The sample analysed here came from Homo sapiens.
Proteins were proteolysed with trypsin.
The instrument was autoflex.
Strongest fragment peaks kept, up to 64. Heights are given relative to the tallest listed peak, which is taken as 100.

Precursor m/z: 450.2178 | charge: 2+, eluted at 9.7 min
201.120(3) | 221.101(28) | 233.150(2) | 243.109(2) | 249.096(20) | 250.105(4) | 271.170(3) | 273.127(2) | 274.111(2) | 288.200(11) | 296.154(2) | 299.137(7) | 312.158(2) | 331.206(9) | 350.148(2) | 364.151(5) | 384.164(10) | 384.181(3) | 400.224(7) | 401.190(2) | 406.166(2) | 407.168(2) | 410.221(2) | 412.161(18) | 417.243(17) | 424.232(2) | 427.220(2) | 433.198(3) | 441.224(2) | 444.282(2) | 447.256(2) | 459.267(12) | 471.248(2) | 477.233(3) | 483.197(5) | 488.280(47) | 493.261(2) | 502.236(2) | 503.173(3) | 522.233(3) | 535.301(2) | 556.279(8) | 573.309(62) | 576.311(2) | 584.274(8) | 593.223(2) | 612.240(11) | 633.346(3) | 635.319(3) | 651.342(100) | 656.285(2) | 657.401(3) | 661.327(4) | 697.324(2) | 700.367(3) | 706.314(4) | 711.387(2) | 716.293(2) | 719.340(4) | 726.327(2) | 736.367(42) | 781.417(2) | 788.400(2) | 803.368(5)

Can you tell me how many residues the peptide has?
A total of 7 residues.

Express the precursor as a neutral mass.
The m/z less the proton mass (1.00728), all multiplied by 2, is 898.421 Da.

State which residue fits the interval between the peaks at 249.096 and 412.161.
They sit 163.065 apart, and that matches tyrosine (Y) (residue mass 163.063).

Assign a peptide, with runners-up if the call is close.
(pyro)-EHYAELR, probability 85%; none of these, probability 15%

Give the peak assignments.
651.34 = y5 | 488.28 = y4 | 221.10 = a2 | 249.10 = b2 | 412.16 = b3 | 417.24 = y3 | 612.24 = b5 | 288.20 = y2 | 384.16 = a3 | 483.20 = b4 | 477.23 = internal YAEL | 471.25 = y4-NH3 | 788.40 = y6

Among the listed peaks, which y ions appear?
y2, y3, y4, y5 and y6.